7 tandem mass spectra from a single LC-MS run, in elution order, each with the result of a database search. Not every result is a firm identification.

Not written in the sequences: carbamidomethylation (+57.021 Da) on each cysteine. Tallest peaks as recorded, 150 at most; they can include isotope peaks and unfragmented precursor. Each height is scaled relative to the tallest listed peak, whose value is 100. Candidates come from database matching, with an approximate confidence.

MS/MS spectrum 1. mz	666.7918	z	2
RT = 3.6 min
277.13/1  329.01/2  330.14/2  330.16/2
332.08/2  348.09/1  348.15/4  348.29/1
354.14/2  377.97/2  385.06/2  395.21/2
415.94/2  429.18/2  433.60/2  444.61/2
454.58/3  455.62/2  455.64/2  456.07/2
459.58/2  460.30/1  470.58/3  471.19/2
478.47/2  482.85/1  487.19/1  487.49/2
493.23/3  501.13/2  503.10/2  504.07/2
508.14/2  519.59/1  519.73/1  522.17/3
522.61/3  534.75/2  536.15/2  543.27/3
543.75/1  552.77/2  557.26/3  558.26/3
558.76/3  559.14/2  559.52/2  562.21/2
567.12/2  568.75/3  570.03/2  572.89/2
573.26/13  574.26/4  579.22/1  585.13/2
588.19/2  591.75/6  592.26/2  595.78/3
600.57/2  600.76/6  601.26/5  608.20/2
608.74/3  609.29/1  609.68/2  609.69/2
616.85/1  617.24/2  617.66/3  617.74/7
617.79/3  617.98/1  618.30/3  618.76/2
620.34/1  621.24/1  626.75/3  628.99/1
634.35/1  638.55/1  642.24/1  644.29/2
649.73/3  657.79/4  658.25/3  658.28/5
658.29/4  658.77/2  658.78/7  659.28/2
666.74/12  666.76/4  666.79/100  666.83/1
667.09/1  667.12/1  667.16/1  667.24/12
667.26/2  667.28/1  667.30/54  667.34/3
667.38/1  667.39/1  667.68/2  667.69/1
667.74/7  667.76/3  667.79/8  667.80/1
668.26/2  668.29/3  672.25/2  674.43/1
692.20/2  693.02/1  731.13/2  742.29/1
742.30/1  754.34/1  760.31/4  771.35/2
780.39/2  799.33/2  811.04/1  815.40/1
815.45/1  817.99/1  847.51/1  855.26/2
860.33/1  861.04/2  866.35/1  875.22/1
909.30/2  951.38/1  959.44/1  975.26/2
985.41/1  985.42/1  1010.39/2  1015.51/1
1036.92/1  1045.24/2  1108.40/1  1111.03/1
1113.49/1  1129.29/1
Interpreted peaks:
mz,ion
348.15,y3 +QSN
573.26,y5 +PQ
771.35,y7 +PT
395.21,b3 +TRH
562.21,b4 +S(+79.97)
330.14,b5++ +P
760.31,b6 +T
429.18,b7++ +P
985.42,b8 +Q
1113.49,b9 +Q
600.76,b10++ +S
754.34,y7-NH3
642.24,b5-NH3
742.30,b6-H2O
1015.51,b9-H3PO4
591.75,b10-H2O++
617.79,p-H3PO4++
657.79,p-H2O++
658.28,p-NH3++
666.79,p++
574.26,y5 isotope
592.26,b10-H2O++ isotope
601.26,b10++ isotope
658.29,p-H2O++ isotope
658.78,p-NH3++ isotope
659.28,p-NH3++ 2nd isotope
Hits:
1. TRHS(+79.97)PTPQQSN	good
2. T(+79.97)RHSPTPQQSN	speculative
Modifications: phosphorylation on S4; Elemental formula: C50H82N19O22P; Bonds covered: 8 of 10; Protein: Serine/arginine repetitive matrix protein 1 (SRRM1, Q8IYB3); Position in protein: 411-421; Termini: one end was not made by the enzyme

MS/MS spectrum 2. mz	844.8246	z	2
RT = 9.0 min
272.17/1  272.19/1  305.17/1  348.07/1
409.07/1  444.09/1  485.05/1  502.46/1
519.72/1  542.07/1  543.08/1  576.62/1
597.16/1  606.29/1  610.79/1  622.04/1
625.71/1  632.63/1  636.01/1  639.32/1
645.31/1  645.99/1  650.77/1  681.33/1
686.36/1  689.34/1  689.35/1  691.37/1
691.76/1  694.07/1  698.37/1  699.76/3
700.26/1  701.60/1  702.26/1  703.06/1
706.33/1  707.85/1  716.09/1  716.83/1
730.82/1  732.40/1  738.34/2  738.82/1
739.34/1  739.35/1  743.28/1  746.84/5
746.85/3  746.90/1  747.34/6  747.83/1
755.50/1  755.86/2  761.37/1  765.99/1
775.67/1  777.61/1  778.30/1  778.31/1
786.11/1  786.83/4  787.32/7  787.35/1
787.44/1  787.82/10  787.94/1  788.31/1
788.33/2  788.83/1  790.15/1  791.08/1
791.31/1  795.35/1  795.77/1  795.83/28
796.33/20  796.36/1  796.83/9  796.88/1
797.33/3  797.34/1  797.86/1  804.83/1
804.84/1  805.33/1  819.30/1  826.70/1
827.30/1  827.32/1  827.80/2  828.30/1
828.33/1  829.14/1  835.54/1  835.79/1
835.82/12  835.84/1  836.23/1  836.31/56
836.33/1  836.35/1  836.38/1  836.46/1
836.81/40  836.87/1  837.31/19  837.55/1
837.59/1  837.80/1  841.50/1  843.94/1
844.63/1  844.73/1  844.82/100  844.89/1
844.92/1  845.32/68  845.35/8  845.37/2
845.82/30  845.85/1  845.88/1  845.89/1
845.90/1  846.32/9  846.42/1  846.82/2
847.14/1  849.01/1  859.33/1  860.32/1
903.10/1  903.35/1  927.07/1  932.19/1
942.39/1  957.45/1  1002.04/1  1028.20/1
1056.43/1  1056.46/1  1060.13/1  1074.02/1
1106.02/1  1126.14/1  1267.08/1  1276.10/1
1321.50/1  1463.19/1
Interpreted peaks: none
Hits: no peptide assigned

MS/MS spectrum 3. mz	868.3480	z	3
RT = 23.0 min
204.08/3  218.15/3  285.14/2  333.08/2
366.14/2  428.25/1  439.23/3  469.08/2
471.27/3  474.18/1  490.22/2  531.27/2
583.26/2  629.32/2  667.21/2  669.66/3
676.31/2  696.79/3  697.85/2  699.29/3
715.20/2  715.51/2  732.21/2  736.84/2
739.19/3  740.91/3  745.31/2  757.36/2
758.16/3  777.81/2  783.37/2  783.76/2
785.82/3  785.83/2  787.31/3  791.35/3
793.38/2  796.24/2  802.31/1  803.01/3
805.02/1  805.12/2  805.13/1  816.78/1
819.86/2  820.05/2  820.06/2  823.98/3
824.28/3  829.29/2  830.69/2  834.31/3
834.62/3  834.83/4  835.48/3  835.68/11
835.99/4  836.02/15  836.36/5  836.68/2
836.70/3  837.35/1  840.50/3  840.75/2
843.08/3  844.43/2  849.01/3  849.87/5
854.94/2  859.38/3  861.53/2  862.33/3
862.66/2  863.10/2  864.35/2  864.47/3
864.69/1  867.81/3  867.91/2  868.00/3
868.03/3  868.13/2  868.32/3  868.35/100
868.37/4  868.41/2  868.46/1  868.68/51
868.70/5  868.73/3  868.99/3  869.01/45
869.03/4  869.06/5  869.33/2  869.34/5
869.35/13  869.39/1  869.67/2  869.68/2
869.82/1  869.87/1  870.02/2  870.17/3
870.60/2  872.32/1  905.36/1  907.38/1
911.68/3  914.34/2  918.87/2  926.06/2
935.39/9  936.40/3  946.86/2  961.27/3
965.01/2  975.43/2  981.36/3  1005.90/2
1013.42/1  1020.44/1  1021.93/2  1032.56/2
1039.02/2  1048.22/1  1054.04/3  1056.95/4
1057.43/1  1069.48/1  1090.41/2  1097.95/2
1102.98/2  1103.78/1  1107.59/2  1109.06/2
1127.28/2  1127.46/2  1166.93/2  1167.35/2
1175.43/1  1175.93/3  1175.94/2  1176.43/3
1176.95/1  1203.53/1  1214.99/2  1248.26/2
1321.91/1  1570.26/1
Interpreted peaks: none
Hits: unassigned

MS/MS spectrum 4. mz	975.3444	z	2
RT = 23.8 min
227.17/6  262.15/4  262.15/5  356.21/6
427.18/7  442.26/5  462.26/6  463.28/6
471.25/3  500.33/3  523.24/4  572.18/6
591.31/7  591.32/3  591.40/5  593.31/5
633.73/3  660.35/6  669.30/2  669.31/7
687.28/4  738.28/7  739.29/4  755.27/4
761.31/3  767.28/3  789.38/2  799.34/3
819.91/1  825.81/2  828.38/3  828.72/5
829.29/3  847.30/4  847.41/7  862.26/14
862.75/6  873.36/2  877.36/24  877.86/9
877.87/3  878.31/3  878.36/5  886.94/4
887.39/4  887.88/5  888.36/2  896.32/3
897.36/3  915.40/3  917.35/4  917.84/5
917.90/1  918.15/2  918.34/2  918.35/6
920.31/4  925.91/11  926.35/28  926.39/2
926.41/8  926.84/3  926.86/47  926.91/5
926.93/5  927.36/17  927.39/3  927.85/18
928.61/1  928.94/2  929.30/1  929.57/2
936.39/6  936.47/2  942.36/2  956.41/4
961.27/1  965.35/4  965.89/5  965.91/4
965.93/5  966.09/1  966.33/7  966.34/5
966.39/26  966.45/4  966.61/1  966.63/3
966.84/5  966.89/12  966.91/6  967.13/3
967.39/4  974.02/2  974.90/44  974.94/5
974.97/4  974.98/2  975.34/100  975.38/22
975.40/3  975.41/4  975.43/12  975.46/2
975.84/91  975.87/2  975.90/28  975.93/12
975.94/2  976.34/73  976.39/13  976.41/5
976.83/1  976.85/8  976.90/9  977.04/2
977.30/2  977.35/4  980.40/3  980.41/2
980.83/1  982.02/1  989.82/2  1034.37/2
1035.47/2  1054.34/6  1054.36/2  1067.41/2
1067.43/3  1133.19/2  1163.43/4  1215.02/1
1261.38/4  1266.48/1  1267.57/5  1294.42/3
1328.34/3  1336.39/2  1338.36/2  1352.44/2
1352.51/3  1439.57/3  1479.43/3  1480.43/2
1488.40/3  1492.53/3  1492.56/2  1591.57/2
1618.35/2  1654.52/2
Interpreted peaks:
mz,ion
262.15,y2 +SR
462.26,y4 +TV
591.31,y5 +E
1054.34,y8 +S(+79.97)S(+79.97)E
1479.43,y11 +S(+79.97)EE
862.26,y13++ +ED
227.17,b2 +LL
356.21,b3 +E
471.25,b4 +D
767.28,b6 +S(+79.97)E
896.32,b7 +E
1488.40,b11
789.38,y7-H3PO4
1294.42,y10-H2O
669.31,b6-H3PO4
878.31,b7-H2O
965.35,b8-H3PO4
1261.38,b10-H3PO4
739.29,a6
926.35,p-H3PO4++
966.33,p-H2O++
1480.43,y11 isotope
Hits:
1. LLEDS(+79.97)EES(+79.97)S(+79.97)EETVSR	good
Modifications: phosphorylation on S5, phosphorylation on S8 and phosphorylation on S9; Elemental formula: C68H115N18O42P3; Bonds covered: 8 of 14; Protein: Pre-mRNA-splicing factor ATP-dependent RNA helicase DHX16 (DHX16, O60231); Position in protein: 99-113

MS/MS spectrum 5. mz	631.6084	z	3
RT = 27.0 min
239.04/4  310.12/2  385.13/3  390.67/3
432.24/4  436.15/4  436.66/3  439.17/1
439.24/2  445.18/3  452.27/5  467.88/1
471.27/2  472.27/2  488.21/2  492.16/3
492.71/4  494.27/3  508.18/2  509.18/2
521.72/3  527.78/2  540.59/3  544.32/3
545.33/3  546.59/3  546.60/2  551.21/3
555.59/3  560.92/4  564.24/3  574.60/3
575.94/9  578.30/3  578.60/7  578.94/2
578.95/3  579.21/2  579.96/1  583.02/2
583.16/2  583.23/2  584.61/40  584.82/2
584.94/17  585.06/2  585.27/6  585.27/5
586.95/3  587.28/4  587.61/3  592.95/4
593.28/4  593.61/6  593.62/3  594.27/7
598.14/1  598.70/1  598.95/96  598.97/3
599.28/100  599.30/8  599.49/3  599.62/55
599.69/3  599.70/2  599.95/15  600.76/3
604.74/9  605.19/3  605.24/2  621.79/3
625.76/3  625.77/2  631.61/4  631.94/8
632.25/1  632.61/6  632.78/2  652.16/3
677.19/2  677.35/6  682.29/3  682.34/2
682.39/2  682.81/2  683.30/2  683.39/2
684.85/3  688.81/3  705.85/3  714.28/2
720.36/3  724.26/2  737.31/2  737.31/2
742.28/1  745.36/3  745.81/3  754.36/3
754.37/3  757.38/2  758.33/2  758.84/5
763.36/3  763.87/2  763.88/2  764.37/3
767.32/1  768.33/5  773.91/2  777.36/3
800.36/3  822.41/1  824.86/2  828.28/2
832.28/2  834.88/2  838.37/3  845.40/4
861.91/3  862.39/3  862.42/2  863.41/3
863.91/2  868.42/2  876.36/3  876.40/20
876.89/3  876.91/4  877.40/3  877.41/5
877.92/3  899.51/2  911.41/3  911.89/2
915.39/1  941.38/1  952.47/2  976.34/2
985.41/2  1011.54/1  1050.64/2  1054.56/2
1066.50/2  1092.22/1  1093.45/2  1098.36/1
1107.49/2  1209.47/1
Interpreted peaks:
mz,ion
432.24,y4
545.33,y5 +L
682.39,y6 +H
677.35,y11++
705.85,y12++ +G
763.36,y13++ +N(+0.98)
911.41,y15++ +S(+79.97)E
239.04,b2 +AS(+79.97)
677.19,b6
754.36,y13-H2O++
862.39,y15-H3PO4++
385.13,b4-H3PO4
579.21,b6-H3PO4
742.28,b7-H3PO4
436.15,b8-H3PO4++
492.71,b9-H3PO4++
625.76,b11-H3PO4++
682.29,b12-H3PO4++
824.86,b15-H3PO4++
598.95,p-H3PO4+++
599.28,p-H3PO4+++ isotope
599.62,p-H3PO4+++ 2nd isotope
599.95,p-H3PO4+++ 3rd isotope
Hits:
1. AS(+79.97)EN(+0.98)GHYELEHLSTPK	speculative

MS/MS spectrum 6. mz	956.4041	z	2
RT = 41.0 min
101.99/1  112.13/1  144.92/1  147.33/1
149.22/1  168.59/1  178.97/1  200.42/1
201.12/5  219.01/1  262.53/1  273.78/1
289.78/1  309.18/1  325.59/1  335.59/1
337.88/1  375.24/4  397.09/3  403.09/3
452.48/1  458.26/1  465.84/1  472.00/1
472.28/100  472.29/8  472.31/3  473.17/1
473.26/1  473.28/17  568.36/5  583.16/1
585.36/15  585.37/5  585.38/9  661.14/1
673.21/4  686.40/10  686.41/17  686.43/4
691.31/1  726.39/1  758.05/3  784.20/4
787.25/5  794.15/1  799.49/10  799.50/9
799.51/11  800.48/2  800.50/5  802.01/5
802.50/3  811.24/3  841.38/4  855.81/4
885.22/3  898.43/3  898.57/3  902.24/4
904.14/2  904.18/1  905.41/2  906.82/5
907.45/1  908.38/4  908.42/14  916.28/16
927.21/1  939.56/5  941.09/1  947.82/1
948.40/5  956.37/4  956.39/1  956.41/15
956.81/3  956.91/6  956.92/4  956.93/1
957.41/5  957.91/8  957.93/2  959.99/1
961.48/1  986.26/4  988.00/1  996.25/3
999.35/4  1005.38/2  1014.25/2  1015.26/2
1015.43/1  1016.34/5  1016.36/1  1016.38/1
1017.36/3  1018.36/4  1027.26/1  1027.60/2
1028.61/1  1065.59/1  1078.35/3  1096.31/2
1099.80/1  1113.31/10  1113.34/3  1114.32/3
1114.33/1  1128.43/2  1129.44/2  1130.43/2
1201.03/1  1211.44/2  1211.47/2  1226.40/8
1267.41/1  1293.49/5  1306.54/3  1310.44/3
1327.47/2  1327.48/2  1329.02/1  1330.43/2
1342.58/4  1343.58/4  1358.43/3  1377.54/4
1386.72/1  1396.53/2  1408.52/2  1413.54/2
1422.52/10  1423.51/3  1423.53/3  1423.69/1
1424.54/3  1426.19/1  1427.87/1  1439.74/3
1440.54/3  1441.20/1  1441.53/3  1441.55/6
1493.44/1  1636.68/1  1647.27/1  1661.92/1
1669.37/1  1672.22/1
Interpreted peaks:
mz,ion
472.28,y4
585.36,y5 +I
686.41,y6 +T
799.49,y7 +L
898.57,y8 +V
1027.60,y9 +E
841.38,y14++
885.22,b7
1014.25,b8 +E
1113.31,b9 +V
1226.40,b10 +L
1327.47,b11 +T
1440.54,b12 +I
787.25,b7-H3PO4
916.28,b8-H3PO4
996.25,b8-H2O
1096.31,b9-NH3
1128.43,b10-H3PO4
1310.44,b11-NH3
1342.58,b12-H3PO4
1422.52,b12-H2O
986.26,a8
956.41,p++
956.91,p++ isotope
957.41,p++ 2nd isotope
957.91,p++ 3rd isotope
1015.26,b8 isotope
1028.61,y9 isotope
1114.32,b9 isotope
1129.44,b10-H3PO4 isotope
1343.58,b12-H3PO4 isotope
1423.51,b12-H2O isotope
1423.53,b12-H2O isotope
1424.54,b12-H2O 2nd isotope
1441.53,b12 isotope
Hits:
1. DDQDS(+79.97)EDEVLTIPEVK	good
Modifications: phosphorylation on S5; Elemental formula: C76H123N18O37P; Bonds covered: 7 of 15; Protein: Cation-independent mannose-6-phosphate receptor (IGF2R, P11717); Position in protein: 2405-2420; Termini: one end was not made by the enzyme

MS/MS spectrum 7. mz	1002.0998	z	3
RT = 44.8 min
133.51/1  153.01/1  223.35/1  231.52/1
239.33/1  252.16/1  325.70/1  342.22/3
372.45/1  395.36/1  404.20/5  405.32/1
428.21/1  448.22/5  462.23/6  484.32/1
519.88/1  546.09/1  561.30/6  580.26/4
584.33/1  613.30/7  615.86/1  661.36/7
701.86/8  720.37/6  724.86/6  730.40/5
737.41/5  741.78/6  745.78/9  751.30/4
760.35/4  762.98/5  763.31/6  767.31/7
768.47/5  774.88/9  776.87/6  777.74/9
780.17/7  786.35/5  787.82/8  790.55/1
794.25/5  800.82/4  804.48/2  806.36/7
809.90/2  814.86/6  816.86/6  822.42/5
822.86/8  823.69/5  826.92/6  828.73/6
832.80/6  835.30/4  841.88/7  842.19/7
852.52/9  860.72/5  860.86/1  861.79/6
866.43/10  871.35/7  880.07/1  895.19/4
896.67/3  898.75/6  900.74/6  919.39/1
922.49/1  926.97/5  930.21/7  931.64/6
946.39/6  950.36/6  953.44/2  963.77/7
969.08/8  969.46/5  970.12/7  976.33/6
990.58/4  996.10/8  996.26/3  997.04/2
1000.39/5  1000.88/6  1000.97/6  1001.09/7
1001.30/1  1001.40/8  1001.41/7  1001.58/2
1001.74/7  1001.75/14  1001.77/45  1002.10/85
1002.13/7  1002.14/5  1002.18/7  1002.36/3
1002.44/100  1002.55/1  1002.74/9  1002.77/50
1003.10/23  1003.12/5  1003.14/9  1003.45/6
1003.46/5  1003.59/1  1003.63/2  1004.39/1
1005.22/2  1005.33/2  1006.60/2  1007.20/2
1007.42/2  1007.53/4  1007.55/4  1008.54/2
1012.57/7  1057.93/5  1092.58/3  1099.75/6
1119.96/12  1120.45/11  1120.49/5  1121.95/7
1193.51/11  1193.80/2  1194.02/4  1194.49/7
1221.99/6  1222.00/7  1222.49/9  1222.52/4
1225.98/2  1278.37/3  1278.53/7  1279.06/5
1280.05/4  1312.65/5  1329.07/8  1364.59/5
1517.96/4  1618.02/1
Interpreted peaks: none
Hits: no peptide assigned

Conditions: This sample is of Homo sapiens origin. Sample conditions: strain: HEK293T; material: cell lysate; extract: TiO2 phosphopeptide enrichment; genotype: GFP only (control). The proteins underwent trypsin digestion.